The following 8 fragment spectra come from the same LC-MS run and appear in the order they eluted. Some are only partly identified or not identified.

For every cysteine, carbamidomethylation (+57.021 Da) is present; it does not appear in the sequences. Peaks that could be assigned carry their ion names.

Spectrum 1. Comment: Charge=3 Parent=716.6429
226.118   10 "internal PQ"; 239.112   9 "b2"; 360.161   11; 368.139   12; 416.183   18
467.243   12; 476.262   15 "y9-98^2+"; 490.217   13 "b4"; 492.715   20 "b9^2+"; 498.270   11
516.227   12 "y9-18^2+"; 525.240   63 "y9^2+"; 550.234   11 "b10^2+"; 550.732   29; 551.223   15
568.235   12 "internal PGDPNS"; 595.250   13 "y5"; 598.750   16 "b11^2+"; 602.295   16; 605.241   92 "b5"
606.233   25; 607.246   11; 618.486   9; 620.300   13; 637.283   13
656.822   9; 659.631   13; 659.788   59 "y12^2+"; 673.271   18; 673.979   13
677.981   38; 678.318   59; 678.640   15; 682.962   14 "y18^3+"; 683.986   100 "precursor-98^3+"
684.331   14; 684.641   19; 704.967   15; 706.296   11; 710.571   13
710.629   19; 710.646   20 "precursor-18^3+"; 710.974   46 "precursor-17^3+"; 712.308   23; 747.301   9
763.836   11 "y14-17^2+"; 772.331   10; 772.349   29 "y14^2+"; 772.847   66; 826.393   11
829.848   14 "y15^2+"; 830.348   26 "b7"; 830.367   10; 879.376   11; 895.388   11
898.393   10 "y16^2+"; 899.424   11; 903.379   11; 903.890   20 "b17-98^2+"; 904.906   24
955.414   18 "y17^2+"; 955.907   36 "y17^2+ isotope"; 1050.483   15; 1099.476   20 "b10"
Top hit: THNHDPQPGDPNSRPSS[+79.9663]PK, moderate; THNHDPQPGDPNSRPS[+79.9663]SPK, very weak
Source protein: Epidermal growth factor receptor kinase substrate 8-like protein 3 (EPS8L3, Q8TE67)

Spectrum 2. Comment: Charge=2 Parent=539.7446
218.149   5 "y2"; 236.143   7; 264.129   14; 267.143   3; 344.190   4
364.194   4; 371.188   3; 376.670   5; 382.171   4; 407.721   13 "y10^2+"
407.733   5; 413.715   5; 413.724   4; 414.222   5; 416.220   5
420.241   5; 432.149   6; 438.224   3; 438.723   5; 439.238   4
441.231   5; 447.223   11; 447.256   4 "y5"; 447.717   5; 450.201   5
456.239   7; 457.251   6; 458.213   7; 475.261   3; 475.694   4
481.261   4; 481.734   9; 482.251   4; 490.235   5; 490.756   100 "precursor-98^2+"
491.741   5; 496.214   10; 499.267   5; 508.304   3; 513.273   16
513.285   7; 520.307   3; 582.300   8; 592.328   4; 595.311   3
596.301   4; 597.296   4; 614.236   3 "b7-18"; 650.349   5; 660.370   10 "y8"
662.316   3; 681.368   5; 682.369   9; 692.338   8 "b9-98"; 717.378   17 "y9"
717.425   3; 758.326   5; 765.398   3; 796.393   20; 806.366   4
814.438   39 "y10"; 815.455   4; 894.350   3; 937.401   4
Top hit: S[+79.9663]PPGAAASAAAK, very strong
PTMs: phosphorylation on S1; Source protein: Interferon regulatory factor 2-binding protein 2 (IRF2BP2, Q7Z5L9); Order not fixed by the main ion series: S1-P2, S8-A10, A11-K12

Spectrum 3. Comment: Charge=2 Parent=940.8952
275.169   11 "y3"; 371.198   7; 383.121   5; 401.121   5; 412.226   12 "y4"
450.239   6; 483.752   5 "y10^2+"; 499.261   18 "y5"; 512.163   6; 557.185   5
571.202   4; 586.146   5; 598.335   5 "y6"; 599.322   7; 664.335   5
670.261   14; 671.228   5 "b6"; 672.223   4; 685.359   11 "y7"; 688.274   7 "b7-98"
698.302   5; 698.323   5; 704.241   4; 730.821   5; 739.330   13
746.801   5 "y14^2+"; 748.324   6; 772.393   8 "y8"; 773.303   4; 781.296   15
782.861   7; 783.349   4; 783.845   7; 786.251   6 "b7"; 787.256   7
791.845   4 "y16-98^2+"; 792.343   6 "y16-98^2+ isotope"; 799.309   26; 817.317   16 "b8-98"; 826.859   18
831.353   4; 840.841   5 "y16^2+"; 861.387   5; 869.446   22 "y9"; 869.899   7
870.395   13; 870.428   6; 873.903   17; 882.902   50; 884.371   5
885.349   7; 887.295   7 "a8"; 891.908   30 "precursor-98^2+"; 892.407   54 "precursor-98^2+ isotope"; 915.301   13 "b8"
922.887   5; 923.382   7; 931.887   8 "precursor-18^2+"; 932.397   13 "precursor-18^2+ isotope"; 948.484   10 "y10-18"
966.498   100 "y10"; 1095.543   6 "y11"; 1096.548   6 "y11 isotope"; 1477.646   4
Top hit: LSSTS[+79.9663]DDEPPSSVSHGAK, strong; LSST[+79.9663]SDDEPPSSVSHGAK, very weak
PTMs: phosphorylation on S5; Source protein: Cap-specific mRNA (nucleoside-2'-O-)-methyltransferase 1 (CMTR1, Q8N1G2); Order not fixed by the main ion series: L1-S2, S3-T4, S5-D6, G16-K18

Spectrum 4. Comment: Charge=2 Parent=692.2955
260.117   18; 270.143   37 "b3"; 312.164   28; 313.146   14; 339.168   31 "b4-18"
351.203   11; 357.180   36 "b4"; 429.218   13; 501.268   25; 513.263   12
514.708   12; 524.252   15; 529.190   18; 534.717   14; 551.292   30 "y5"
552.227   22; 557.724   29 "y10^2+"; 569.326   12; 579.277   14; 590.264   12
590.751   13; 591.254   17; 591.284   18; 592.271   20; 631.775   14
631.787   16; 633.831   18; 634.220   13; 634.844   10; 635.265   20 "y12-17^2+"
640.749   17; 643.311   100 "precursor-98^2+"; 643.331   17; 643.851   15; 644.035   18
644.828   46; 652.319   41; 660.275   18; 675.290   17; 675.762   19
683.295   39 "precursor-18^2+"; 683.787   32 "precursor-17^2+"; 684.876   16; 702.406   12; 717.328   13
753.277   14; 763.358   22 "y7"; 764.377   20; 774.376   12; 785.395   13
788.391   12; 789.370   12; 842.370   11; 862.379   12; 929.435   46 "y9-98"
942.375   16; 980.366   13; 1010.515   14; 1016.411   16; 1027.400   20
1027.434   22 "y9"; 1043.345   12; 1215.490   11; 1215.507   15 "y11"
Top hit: PATSPS[+79.9663]PDSAAFR, weak

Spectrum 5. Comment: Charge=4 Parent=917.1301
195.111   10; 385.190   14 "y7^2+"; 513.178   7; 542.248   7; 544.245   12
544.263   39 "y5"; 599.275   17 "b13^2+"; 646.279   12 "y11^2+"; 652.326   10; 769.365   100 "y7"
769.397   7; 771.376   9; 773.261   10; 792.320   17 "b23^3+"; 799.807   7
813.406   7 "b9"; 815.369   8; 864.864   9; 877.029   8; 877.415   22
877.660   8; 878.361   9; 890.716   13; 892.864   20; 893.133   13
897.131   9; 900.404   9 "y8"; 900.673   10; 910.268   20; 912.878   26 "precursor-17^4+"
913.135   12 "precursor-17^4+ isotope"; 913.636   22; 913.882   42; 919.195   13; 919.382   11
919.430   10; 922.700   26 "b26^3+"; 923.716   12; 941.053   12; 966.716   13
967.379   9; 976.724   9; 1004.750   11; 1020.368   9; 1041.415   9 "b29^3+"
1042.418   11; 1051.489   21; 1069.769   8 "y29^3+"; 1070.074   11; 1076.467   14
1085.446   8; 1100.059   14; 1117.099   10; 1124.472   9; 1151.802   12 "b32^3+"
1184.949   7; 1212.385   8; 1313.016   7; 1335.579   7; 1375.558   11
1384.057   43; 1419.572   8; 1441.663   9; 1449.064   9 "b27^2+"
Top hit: GSGEKPVSAPGDDTESLHS[+79.9663]QGEEEFDMPQPPHGH, very weak; GSGEKPVSAPGDDTES[+79.9663]LHSQGEEEFDMPQPPHGH, very weak; GSGEKPVSAPGDDT[+79.9663]ESLHSQGEEEFDMPQPPHGH, very weak

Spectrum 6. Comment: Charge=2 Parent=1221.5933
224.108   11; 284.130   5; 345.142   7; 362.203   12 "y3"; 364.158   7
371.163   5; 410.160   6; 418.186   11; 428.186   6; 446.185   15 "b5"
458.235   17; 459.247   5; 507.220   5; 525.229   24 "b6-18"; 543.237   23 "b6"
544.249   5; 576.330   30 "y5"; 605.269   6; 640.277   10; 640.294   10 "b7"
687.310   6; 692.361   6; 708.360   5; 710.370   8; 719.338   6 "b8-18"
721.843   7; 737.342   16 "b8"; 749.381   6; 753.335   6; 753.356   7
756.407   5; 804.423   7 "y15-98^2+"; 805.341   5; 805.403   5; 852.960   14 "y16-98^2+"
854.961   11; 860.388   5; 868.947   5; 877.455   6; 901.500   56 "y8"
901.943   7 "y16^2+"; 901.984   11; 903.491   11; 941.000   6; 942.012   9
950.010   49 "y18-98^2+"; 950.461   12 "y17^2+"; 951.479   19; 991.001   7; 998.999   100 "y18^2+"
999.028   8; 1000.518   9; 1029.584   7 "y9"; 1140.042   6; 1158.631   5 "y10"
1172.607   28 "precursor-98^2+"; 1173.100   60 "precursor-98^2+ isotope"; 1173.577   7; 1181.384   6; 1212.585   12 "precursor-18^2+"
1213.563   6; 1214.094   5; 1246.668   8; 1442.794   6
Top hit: SGETAPPPPSPVS[+79.9663]EKPLDTISQK, weak; SGETAPPPPS[+79.9663]PVSEKPLDTISQK, weak
Source protein: Brefeldin A-inhibited guanine nucleotide-exchange protein 1 (ARFGEF1, Q9Y6D6)

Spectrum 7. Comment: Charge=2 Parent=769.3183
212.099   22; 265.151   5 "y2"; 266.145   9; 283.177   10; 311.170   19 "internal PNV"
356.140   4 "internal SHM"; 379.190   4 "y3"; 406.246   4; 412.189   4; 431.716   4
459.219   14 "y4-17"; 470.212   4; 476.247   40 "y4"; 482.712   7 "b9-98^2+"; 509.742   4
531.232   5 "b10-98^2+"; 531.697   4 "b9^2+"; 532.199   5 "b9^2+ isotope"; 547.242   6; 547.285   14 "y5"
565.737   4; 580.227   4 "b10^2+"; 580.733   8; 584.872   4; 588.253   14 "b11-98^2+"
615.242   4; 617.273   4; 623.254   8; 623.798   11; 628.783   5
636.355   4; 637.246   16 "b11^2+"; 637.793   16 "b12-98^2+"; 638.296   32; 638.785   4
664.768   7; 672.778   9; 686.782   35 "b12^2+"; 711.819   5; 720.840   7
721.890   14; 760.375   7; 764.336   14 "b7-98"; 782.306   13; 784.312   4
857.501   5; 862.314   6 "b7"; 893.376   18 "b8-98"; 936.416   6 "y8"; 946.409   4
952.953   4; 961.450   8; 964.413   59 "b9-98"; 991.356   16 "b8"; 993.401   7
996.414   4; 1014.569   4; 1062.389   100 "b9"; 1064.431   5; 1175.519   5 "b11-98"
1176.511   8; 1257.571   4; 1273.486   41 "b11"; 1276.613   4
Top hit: S[+79.9663]LPSHMEEAPNVF, moderate; SLPS[+79.9663]HMEEAPNVF, very weak
Source protein: Intermembrane lipid transfer protein VPS13D (VPS13D, Q5THJ4)

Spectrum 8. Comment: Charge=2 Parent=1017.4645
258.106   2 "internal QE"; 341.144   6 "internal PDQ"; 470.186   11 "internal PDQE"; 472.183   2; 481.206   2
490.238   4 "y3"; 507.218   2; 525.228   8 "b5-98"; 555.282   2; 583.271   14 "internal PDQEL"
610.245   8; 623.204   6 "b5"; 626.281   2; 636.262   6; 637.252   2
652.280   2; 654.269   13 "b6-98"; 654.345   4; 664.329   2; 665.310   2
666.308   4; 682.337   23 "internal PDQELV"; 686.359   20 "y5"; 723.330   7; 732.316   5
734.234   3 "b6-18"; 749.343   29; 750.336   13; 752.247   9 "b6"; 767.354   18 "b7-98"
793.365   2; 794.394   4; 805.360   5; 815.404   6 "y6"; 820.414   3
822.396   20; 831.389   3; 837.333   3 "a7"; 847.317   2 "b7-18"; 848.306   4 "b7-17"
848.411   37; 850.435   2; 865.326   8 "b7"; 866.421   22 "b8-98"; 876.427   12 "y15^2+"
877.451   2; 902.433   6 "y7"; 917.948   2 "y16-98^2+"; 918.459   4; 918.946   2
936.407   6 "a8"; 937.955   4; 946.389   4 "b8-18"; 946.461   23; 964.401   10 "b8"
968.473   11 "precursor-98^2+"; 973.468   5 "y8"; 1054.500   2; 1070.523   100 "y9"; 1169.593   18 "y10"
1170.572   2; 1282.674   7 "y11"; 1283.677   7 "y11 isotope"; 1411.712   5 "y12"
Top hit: TT[+79.9663]PDQELVPASEPVWER, strong; T[+79.9663]TPDQELVPASEPVWER, very weak
PTMs: phosphorylation on T2; Source protein: WASH complex subunit 2C (WASHC2C, Q9Y4E1); Order not fixed by the main ion series: T1-T2, P3-Q5, P13-V14, W15-R17

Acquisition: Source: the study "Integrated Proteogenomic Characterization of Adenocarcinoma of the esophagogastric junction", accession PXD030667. The origin of the sample is Homo sapiens. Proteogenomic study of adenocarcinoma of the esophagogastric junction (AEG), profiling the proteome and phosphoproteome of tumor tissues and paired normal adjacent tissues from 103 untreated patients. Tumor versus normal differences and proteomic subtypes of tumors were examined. Tissue ground in liquid nitrogen, Triton X-100 lysis, TCA precipitation, trypsin digestion; IMAC phosphopeptide enrichment for phosphoproteome; nanoElute nanoLC on 25 cm C18 column, timsTOF Pro in PASEF mode. Digestion enzyme: trypsin.